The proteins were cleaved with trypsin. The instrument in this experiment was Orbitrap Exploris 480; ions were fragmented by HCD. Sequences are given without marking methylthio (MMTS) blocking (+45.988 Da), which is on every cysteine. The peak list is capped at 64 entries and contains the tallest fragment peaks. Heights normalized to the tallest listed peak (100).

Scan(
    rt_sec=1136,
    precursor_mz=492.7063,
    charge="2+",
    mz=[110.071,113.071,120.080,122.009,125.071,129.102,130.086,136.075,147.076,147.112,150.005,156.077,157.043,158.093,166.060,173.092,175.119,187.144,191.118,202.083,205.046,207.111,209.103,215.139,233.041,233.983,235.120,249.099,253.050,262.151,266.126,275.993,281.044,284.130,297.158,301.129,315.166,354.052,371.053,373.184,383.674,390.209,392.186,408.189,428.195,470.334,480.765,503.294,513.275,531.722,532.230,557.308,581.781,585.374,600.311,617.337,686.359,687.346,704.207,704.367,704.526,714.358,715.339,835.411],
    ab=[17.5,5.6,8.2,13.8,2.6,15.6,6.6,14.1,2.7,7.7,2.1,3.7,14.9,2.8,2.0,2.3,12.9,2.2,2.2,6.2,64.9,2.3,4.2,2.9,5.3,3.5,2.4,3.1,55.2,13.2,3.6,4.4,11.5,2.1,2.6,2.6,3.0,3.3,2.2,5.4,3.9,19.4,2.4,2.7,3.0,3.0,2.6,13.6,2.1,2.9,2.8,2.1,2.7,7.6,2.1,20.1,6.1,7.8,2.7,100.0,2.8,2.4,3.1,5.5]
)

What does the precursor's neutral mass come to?
The expression (m/z − 1.00728) × 2 evaluates to 983.398 Da.

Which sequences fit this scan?
CMSNLQSR
Conf.: 0.99

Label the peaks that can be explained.
y6 704.37; a2 253.05; y5 617.34; y3 390.21; a1 122.01; y4 503.29; y2 262.15; y1 175.12; b2 281.04; y6-NH3 687.35; internal SN 202.08; y6-H2O 686.36; y7 835.41; y3-NH3 373.18; internal SNL 315.17; y1-NH3 158.09; internal SNL-H2O 297.16; y5-NH3 600.31

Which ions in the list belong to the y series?
y1, y2, y3, y4, y5, y6 and y7.

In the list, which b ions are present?
b2.